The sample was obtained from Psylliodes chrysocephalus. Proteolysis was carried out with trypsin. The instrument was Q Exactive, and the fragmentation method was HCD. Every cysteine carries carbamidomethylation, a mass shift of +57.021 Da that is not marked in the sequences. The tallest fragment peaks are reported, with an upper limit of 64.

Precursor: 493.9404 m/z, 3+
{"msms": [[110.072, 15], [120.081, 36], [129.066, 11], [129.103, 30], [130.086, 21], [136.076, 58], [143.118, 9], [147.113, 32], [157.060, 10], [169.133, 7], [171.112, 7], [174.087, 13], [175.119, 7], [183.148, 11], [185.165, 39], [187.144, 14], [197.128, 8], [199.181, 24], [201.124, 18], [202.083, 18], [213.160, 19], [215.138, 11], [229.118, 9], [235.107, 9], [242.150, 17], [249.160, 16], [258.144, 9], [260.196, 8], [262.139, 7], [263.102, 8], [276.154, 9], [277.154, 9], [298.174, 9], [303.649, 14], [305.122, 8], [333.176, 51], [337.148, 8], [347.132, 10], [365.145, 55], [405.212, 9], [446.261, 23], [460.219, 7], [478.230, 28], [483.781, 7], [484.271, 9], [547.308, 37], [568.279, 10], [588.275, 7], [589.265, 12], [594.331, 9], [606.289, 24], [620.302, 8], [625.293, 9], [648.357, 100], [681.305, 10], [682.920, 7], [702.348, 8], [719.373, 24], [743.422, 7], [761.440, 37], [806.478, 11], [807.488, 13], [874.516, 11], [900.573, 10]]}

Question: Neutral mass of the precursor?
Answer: Mass (neutral) 1478.799 Da, computed as (m/z − 1.00728) × 3.

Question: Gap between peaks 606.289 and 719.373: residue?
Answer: The gap is 113.084, which matches leucine or isoleucine (L/I), residue mass 113.084.

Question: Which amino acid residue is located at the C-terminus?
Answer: Lysine, symbol K.

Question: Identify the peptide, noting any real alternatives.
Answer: NSYIQILTTIGEK
Reliability: confident, 99%
Also possible: none

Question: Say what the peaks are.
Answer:
* 147.11 = y1
* 276.15 = y2
* 333.18 = y3
* 446.26 = y4
* 547.31 = y5
* 648.36 = y6
* 761.44 = y7
* 202.08 = b2
* 365.15 = b3
* 478.23 = b4
* 606.29 = b5
* 719.37 = b6
* 129.10 = y1-H2O
* 130.09 = y1-NH3
* 258.14 = y2-H2O
* 347.13 = b3-H2O
* 460.22 = b4-H2O
* 588.28 = b5-H2O
* 589.27 = b5-NH3
* 702.35 = b6-NH3
* 174.09 = a2
* 337.15 = a3
* 143.12 = IG-CO internal
* 171.11 = IG internal
* 187.14 = LT-CO internal
* 197.13 = LT-H2O internal
* 215.14 = LT internal
* 242.15 = IQ internal
* 249.16 = YI-CO internal
* 277.15 = YI internal
* 405.21 = YIQ internal
* 136.08 = imm. Y

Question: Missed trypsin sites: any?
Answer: Zero missed sites.

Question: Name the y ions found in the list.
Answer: y1, y2, y3, y4, y5, y6 and y7.

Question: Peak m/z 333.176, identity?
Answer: m/z 333.176 corresponds to y3, i.e. the last 3 residues (GEK), charge 1+.

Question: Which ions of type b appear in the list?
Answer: b2, b3, b4, b5 and b6.